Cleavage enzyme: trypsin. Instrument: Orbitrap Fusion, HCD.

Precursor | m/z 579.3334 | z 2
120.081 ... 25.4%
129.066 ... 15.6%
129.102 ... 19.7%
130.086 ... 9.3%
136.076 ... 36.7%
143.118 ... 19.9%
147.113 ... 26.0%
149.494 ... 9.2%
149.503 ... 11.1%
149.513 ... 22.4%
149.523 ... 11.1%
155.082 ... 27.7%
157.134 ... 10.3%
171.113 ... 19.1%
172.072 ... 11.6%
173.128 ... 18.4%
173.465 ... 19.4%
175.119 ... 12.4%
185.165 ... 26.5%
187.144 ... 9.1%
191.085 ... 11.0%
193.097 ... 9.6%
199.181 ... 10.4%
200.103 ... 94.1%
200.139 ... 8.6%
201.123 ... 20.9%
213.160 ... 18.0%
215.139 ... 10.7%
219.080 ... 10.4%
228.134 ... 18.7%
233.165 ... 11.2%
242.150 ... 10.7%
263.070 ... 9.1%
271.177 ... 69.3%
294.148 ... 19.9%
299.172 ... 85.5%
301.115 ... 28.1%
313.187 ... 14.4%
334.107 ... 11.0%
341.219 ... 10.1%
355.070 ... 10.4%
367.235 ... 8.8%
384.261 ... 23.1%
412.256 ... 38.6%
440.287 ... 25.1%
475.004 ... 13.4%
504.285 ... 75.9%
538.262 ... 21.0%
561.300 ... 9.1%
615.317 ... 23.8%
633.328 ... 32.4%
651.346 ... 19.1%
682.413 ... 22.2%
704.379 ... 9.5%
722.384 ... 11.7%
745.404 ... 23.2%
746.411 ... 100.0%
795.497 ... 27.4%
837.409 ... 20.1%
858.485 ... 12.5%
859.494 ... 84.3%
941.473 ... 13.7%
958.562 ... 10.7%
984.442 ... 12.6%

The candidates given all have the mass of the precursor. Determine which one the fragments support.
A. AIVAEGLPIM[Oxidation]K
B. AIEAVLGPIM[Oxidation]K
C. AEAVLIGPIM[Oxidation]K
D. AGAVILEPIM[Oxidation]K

AGAVILEPIM[Oxidation]K, choice D. Matches (b and y ions) = 3 for A, 4 for B, 4 for C and 11 for D.

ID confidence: near certain
Fragment matches: 129.066: b2, 129.102: y1-H2O, 130.086: y1-NH3, 143.118: AV-CO internal, 147.113: y1, 171.113: AV internal, 185.165: VI-CO internal, 200.103: b3, 213.160: VI internal, 228.134: GAV internal, 271.177: a4, 294.148: y2, 299.172: b4, 341.219: GAVI internal, 384.261: a5, 412.256: b5, 440.287: y4-CH4SO, 504.285: y4, 615.317: y5-H2O, 633.328: y5, 682.413: y6-CH4SO, 746.411: y6, 795.497: y7-CH4SO, 859.494: y7, 958.562: y8